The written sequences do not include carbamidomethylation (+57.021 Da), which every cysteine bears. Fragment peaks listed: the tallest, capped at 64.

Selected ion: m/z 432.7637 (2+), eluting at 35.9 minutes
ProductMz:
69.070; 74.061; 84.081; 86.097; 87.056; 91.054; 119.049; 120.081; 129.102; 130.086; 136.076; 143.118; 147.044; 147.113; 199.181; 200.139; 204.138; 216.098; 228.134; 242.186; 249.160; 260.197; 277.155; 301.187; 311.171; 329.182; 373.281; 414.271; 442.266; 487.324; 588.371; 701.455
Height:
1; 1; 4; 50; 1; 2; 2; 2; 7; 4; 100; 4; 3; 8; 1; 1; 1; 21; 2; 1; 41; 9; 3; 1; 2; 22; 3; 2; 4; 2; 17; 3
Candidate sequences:
  YITNLLK - 95%
Chemical formula: C41H69N9O11
Calculated mass: 863.5117 Da
Precursor mass error: +1.4 ppm
Bond coverage: 6 of 6
Precursor neutral mass: 863.513 Da
Peak labels: 147.113 -> y1; 260.197 -> y2; 373.281 -> y3; 487.324 -> y4; 588.371 -> y5; 701.455 -> y6; 277.155 -> b2; 129.102 -> y1-H2O; 130.086 -> y1-NH3; 242.186 -> y2-H2O; 249.160 -> a2; 200.139 -> int(NL-CO); 216.098 -> int(TN); 228.134 -> int(NL); 311.171 -> int(ITN-H2O); 329.182 -> int(ITN); 442.266 -> int(ITNL); 74.061 -> immonium T; 84.081 -> immonium K-NH3; 86.097 -> immonium L/I; 87.056 -> immonium N; 136.076 -> immonium Y

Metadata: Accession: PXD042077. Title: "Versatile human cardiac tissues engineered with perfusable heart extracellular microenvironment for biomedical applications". Taxonomy: Sus scrofa domesticus. Sample details: material: decellularized heart extracellular matrix hydrogel. The protease here was trypsin. How were the spectra acquired? On Q Exactive HF, using HCD.